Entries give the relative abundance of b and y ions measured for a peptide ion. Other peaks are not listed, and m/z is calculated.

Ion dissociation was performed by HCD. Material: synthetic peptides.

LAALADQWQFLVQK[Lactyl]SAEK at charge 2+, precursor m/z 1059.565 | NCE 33
147.113|18 <y(1)>
185.128|76 <b(2)>
256.166|100 <b(3)>
276.155|5 <y(2)>
347.193|5 <y(3)>
369.250|9 <b(4)>
434.225|29 <y(4)>
634.341|33 <y(5)>
683.372|6 <b(7)>
762.399|37 <y(6)>
861.468|38 <y(7)>
974.552|22 <y(8)>
1121.620|37 <y(9)>
1144.579|5 <b(10)>
1249.679|26 <y(10)>
1435.758|23 <y(11)>
1678.844|9 <y(13)>
1749.881|8 <y(14)>

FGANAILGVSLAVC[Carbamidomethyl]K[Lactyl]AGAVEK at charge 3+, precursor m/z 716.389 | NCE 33
147.113|100 <y(1)>
205.097|10 <b(2)>
276.134|11 <b(3)>
276.155|7 <y(2)>
390.177|10 <b(4)>
461.214|9 <b(5)>
503.282|19 <y(5)>
574.320|20 <y(6)>
774.436|12 <y(7)>
1001.027|10 <b(20)²⁺>
1114.625|10 <b(12)>

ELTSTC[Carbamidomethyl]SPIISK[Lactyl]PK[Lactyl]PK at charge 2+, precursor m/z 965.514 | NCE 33
147.113|8 <y(1)>
243.134|27 <b(2)>
244.166|30 <y(2)>
344.182|19 <b(3)>
431.214|5 <b(4)>
444.282|9 <y(3)>
541.334|100 <y(4)>
576.355|6 <y(9)²⁺>
741.451|21 <y(5)>
828.483|64 <y(6)>
941.567|34 <y(7)>
1054.651|6 <y(8)>
1151.703|92 <y(9)>
1238.735|47 <y(10)>

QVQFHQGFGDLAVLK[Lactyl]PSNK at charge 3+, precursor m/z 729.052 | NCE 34
147.113|18 <y(1)>
228.134|10 <b(2)>
261.156|8 <y(2)>
348.188|7 <y(3)>
356.193|6 <b(3)>
379.724|3 <y(6)²⁺>
445.241|100 <y(4)>
572.762|3 <b(10)²⁺>
629.304|3 <b(11)²⁺>
645.357|30 <y(5)>
758.441|22 <y(6)>
857.509|27 <y(7)>
928.546|15 <y(8)>
1029.490|3 <b(9)>
1144.517|10 <b(10)>
1156.657|6 <y(10)>
1213.679|4 <y(11)>